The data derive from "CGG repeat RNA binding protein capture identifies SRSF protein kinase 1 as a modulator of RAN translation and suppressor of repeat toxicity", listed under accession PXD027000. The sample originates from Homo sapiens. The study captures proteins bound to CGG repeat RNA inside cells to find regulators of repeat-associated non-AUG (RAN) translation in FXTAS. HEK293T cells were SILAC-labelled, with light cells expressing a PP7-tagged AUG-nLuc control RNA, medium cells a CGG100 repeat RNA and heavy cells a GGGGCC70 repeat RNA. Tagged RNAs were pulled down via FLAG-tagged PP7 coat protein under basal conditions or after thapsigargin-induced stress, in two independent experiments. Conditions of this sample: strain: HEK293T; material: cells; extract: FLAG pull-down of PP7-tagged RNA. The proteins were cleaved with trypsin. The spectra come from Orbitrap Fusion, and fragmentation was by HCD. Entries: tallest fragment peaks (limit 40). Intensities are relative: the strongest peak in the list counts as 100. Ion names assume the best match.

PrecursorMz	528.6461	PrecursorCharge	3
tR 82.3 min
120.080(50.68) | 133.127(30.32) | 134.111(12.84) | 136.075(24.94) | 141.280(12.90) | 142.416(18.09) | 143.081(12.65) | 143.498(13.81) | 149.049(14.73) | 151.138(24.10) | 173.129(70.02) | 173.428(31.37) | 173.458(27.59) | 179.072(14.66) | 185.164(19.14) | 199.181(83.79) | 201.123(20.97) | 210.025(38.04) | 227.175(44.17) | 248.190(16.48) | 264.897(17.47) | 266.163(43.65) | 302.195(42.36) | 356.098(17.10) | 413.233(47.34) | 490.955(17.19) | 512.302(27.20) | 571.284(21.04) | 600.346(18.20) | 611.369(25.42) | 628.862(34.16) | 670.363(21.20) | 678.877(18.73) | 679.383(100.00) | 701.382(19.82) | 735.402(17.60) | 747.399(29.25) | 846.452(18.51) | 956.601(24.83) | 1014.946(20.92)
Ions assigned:
m/z 151.14: y1 +K(+4)
m/z 266.16: y2 +D
m/z 413.23: y3 +F
m/z 512.30: y4 +V
m/z 611.37: y5 +V
m/z 956.60: y8 +K(+4)NV
m/z 600.35: y11++ +GAD
m/z 628.86: y12++ +G
m/z 679.38: y13++ +T
m/z 490.96: y14+++ +L
m/z 227.18: b2 +IL
m/z 133.13: y1-H2O
m/z 134.11: y1-NH3
m/z 199.18: a2
m/z 120.08: imm(F)
Candidate: ILTGGADK(+4)NVVVFDK(+4)
Confidence in the match: 0.99
Next best: none close
Mods: a SILAC label on K8 and a SILAC label on K15 | Elemental formula: C71H110[2H]8N18O22 | Monoisotopic mass: 1582.9170 Da | Intensity explained: 50% | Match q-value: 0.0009 | Protein: Pre-mRNA-processing factor 19 (PRPF19, Q9UMS4) | Position in protein: 237-251 | Neutral mass: 1582.916 Da | Residues whose order the peaks leave open: G5-D7, K8-V10